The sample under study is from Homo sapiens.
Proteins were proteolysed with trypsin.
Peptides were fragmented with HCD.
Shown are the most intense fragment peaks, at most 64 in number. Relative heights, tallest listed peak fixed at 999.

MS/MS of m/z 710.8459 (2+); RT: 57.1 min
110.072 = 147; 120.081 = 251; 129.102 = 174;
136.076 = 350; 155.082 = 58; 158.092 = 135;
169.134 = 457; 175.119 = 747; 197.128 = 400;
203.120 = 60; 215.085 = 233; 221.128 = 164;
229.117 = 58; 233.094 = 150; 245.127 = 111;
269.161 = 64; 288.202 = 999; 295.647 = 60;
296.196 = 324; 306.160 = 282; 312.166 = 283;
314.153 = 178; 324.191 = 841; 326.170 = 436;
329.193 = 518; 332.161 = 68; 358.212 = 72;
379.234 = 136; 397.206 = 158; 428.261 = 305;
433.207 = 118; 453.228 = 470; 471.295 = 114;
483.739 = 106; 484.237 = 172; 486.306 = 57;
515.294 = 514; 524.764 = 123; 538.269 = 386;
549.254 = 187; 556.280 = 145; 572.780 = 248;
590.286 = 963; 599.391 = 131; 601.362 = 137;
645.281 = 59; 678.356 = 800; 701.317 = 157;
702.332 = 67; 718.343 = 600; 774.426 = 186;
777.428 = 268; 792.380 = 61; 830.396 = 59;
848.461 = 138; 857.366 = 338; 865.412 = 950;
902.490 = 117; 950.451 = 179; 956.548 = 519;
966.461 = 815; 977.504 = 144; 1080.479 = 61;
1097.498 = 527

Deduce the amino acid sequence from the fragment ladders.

Neutral precursor mass: 1419.677 Da, from m/z 710.8459 at charge 2+.

Starting from water plus a proton (19.018), the y series reads from the C-terminus:
y1 175.119: +156.101 = R
y2 306.160: +131.041 = M
y3 453.228: +147.068 = F
y4 590.286: +137.058 = H
y5 718.343: +128.057 = Q
y6 865.412: +147.069 = F
y7 966.461: +101.049 = T
y8 1097.498: +131.037 = M
Step from the final y ion to the whole peptide (MH+): 323.19 = residues not identified by this step

b series, reading in from the N-terminus, initial value a proton (1.007):
b ion 324.191: +323.184 = residues not identified by this step
b ion 556.280: +232.089 = a gap (could be M + T, in either order)

These steps get as far as <323.184>MTFQHFMR, leaving the gaps open.

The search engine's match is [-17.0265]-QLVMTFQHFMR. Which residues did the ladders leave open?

323.184 = [-17.0265]-QLV (calculated 323.185)
Whole peptide: calculated 1419.679 Da, measured 1419.677.

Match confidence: near certain
Assignments: {"110.072": "imm. H", "120.081": "imm. F", "158.092": "y1-NH3", "175.119": "y1", "197.128": "a2", "215.085": "internal-MT-H2O", "233.094": "internal-MT", "296.196": "a3", "306.160": "y2", "314.153": "internal-VMT-H2O", "324.191": "b3", "332.161": "internal-VMT", "433.207": "y6²⁺", "453.228": "y3", "483.739": "y7²⁺", "538.269": "b5-H2O", "549.254": "y8²⁺", "556.280": "b5", "590.286": "y4", "701.317": "y5-NH3", "702.332": "parent-NH3²⁺", "718.343": "y5", "865.412": "y6", "950.451": "b8-H2O", "966.461": "y7", "1080.479": "y8-NH3", "1097.498": "y8"}